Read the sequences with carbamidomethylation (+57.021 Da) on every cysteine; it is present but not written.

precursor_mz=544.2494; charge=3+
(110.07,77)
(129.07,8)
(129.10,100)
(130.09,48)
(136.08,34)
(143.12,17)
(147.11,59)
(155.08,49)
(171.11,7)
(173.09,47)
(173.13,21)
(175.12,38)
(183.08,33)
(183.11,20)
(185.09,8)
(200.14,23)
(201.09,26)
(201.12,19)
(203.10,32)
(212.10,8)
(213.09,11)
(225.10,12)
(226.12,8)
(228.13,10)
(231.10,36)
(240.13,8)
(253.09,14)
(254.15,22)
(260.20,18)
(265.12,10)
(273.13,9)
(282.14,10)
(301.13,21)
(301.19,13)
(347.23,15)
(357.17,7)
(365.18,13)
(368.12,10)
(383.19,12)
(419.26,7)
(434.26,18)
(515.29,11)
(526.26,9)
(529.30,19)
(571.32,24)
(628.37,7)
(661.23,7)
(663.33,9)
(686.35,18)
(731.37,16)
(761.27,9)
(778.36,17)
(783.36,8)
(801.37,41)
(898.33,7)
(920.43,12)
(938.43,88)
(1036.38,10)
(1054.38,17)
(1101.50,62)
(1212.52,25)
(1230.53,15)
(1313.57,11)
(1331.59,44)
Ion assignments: y(1) +K = 147.11; y(2) +L = 260.20; y(3) +S = 347.23; y(4) +S = 434.26; y(5) +H = 571.32; y(6) +D = 686.35; y(7) +D = 801.37; y(8) +H = 938.43; y(9) +Y = 1101.50; y(10) +E = 1230.53; y(11) +T = 1331.59; b(2) +EA = 201.09; y(1)-H2O = 129.10; y(1)-NH3 = 130.09; y(7)-H2O = 783.36; y(8)-H2O = 920.43; y(10)-H2O = 1212.52; y(11)-H2O = 1313.57; b(2)-H2O = 183.08; b(3)-H2O = 282.14; b(4)-H2O = 383.19; a(2) = 173.09; internal-AV-CO = 143.12; internal-AV = 171.11; internal-VT-CO = 173.13; internal-VT-H2O = 183.11; internal-VT = 201.12; internal-TE-CO = 203.10; internal-TE-H2O = 213.09; internal-HS = 225.10; internal-TE = 231.10; internal-HD = 253.09; internal-YH-CO = 273.13; internal-YH = 301.13; internal-HDD = 368.12; Imm-H = 110.07; Imm-Y = 136.08
Best hit: EAVTEYHDDHSSLK (almost certain, 99%)
PTMs: none
Formula: C69H103N19O27
Calculated mass: 1629.7271 Da
Error: -0.4 ppm
Bonds covered: 12 of 13
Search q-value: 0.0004
Observed mass: 1629.726 Da
Residues the ladder does not order: E1-A2

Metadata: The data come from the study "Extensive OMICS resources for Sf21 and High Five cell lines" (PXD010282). The study covers Spodoptera frugiperda and Trichoplusia ni. Digest: trypsin. Fragment peaks have been charge-reduced to 1+ wherever their charge could be determined.